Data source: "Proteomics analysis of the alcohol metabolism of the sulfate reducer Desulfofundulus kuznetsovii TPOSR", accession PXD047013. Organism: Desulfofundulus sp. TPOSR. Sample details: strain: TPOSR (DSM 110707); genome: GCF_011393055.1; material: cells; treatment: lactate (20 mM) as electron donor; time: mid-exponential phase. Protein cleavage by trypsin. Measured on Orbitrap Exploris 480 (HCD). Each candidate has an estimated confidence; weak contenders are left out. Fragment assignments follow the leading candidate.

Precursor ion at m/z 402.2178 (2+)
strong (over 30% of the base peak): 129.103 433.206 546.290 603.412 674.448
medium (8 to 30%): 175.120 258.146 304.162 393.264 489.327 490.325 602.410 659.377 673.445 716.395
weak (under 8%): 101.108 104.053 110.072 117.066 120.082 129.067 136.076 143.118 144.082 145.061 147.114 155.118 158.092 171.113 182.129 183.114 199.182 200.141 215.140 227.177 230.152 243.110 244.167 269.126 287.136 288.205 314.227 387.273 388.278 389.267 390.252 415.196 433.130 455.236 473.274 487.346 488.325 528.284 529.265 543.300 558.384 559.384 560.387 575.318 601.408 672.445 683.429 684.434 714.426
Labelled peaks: a2 117.066, internal GI-CO 143.118, b2 145.061, y1-NH3 158.092, internal GI 171.113, y1 175.120, internal II-CO 199.182, internal II 227.177, a3 230.152, b3 258.146, y2-NH3 287.136, y2 304.162, y3-H2O 415.196, y3 433.206, y4-H2O 528.284, y4-NH3 529.265, y4 546.290, y5 659.377, y6 716.395
Top candidate: SGIIEER
Certainty: 0.99
Lower-ranked matches: none in contention
Molecular formula: C33H58N10O13 | Theoretical neutral mass: 802.4185 Da | Mass error: +3.2 ppm | Share of listed intensity explained: 43% | Cleavages seen: 6 of 6 | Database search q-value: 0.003 | Observed mass: 802.421 Da | Order taken from the database: none